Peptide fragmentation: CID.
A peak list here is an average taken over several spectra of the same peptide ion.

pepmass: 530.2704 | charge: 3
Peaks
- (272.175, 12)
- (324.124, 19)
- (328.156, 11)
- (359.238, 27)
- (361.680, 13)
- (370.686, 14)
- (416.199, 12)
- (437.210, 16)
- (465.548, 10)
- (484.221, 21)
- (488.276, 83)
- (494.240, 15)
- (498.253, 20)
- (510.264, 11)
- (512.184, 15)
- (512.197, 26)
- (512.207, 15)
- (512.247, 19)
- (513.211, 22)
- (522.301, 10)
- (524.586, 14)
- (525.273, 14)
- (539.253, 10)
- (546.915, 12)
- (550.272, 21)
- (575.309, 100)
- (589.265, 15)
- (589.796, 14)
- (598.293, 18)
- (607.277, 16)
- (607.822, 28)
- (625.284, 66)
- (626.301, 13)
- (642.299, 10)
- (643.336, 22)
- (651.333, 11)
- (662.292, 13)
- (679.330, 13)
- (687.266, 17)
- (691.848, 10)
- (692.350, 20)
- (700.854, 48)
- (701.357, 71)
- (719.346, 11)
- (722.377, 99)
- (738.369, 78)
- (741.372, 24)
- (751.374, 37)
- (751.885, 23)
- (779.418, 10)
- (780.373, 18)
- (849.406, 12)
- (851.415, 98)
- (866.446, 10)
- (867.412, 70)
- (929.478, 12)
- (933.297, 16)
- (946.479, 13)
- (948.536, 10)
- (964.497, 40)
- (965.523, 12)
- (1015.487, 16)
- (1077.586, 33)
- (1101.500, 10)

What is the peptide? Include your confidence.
{"STDAHLIEFSEALR": "99%"}

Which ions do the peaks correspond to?
int(DAH) (324.124) | y3 (359.238) | int(DAHL) (437.210) | y4 (488.276) | b5 (512.207) | precursor-NH3+++ (524.586) | y5 (575.309) | b6-H2O (607.277) | y10++ (607.822) | b6 (625.284) | b12-H2O++ (642.299) | y11++ (643.336) | y12-H2O++ (691.848) | y12-NH3++ (692.350) | y12++ (700.854) | y12++ 13C (701.357) | y6 (722.377) | b7 (738.369) | y13++ (751.374) | y13++ 13C (751.885) | b8-H2O (849.406) | y7 (851.415) | b8 (867.412) | y8-H2O (946.479) | y8 (964.497) | y9 (1077.586) | b10 (1101.500)

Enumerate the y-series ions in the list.
y3, y4, y5, y6, y7, y8, y9, y10, y11, y12 and y13.

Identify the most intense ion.
What appears at m/z 575.309 is y5, namely the last 5 residues (SEALR), charge 1+.